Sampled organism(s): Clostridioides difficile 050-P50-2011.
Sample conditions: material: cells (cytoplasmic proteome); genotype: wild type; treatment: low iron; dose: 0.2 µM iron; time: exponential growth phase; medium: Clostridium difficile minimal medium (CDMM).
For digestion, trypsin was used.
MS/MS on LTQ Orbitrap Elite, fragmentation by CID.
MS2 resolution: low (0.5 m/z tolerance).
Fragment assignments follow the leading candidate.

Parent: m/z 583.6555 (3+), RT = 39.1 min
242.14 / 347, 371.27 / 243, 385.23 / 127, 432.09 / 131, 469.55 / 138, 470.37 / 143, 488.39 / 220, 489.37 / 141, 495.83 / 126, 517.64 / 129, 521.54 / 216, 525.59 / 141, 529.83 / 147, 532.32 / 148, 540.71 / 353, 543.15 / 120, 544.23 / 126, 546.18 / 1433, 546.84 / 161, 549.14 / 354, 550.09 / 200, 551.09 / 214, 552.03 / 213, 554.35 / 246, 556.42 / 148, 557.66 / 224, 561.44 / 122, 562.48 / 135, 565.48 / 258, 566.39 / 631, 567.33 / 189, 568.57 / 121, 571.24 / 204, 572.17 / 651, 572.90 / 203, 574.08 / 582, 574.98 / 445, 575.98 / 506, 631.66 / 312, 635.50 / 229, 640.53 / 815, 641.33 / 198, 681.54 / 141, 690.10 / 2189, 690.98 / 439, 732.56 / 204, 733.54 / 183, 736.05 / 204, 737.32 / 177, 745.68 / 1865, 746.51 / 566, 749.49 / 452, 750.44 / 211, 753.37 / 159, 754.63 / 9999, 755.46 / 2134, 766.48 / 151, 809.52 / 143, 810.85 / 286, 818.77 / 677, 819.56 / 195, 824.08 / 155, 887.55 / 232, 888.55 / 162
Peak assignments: {"488.39": "y(4)", "635.50": "y(5) +F", "749.49": "y(6) +N", "575.98": "y(10)++", "640.53": "y(11)++ +E", "690.10": "y(12)++ +V", "754.63": "y(13)++ +E", "818.77": "y(14)++ +K", "546.18": "y(14)+++", "242.14": "b(2) +LK", "887.55": "b(8)", "745.68": "y(13)-H2O++", "750.44": "y(6) M+1", "888.55": "b(8) M+1"}
Match: LKEVESSNLNFVNKK (99%)
PTMs: none
Formula: C77H129N21O25
Precursor error: -1.2 ppm
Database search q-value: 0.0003
Order not shown by the fragments: S6-N8, V12-K15